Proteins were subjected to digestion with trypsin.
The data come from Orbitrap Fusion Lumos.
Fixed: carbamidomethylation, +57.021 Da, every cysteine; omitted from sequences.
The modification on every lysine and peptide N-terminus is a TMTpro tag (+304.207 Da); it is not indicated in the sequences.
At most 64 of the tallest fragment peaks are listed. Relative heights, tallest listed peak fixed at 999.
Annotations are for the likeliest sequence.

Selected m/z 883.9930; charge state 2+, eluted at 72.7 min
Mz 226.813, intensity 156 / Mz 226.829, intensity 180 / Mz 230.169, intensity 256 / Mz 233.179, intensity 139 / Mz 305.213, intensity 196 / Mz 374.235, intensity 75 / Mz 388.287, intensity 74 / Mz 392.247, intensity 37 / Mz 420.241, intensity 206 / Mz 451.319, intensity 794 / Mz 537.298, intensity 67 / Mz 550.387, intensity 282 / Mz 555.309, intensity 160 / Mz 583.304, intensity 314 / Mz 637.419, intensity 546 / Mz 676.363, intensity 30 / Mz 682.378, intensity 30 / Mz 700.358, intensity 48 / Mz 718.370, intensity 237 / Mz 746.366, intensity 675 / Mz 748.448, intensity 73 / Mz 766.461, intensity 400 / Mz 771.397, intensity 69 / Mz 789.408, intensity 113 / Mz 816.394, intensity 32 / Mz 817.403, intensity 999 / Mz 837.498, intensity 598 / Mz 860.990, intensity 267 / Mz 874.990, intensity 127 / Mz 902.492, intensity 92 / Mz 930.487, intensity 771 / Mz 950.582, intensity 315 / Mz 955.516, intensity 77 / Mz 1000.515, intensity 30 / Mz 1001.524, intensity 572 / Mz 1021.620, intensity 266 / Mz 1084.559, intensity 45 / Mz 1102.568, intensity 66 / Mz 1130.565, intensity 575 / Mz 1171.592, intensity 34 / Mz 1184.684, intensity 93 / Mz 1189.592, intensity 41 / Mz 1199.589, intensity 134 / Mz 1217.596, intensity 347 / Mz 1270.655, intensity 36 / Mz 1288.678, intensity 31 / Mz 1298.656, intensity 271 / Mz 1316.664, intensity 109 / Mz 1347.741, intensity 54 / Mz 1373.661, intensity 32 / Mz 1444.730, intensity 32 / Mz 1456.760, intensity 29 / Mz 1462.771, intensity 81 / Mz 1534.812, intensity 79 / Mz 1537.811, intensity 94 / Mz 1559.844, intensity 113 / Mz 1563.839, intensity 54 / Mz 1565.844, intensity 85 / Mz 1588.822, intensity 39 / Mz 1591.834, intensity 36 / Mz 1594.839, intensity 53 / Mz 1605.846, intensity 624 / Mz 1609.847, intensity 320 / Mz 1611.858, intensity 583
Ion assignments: whole tag (305.213), a1 (392.247), b1 (420.241), y1 (451.319), y2 (550.387), a2 (555.309), b2 (583.304), y3 (637.419), a3 (718.370), b3 (746.366), y4-H2O (748.448), y4 (766.461), a4 (789.408), b4 (817.403), y5 (837.498), prec-H2O^2 (874.990), a5 (902.492), b5 (930.487), y6 (950.582), b6 (1001.524), y7 (1021.620), a7 (1102.568), b7 (1130.565), y8 (1184.684), b8-H2O (1199.589), b8 (1217.596), a9 (1288.678), b9-H2O (1298.656), b9 (1316.664), y9 (1347.741)
Proposed peptides: {"S[Formyl]YYALAESVK": "90%"}
Elemental formula: C69[13C]14H129N13[15N]4O24
Monoisotopic mass: 1765.9747 Da
Mass error: -1.9 ppm
Intensity explained: 71%
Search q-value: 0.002
Order not shown by the fragments: none